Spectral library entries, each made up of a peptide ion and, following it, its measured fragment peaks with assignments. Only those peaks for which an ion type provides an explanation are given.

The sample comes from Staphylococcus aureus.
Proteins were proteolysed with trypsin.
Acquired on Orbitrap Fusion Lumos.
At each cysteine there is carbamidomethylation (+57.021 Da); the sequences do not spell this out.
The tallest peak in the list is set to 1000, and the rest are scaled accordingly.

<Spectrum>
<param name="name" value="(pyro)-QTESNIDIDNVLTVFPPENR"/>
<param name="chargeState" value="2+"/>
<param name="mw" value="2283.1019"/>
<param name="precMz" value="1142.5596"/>
<mz>612.310 759.379 1212.541 656.289 959.492 1072.580 1628.829 1400.718 771.318 595.285 1285.689 525.193 342.129 543.205 858.446 289.161 884.404 754.294 515.258 1513.793 229.118 201.123 742.355 324.118 120.080 175.118 753.305 430.191 1741.915 343.164 638.275 228.134 429.161 1194.531</mz>
<I>1000 736 383 363 292 280 253 252 145 126 111 107 105 102 98 88 68 62 54 53 47 38 37 33 32 31 27 27 26 25 23 22 21 21</I>
<ann>"y(5)" "y(6)" "b(11)" "b(6)" "y(8)" "y(9)" "y(14)" "y(12)" "b(7)" "y(5)-17" "y(11)" "b(5)-18" "b(3)" "b(5)" "y(7)" "y(2)" "b(8)" "b(7)-17" "y(4)" "y(13)" "int. ID" "int. TV" "y(6)-17" "b(3)-18" "immonium F" "y(1)" "b(7)-18" "int. SNID" "y(15)" "int. NID" "b(6)-18" "int. NI" "b(4)" "b(11)-18"</ann>
</Spectrum>
Assignment confidence: 99%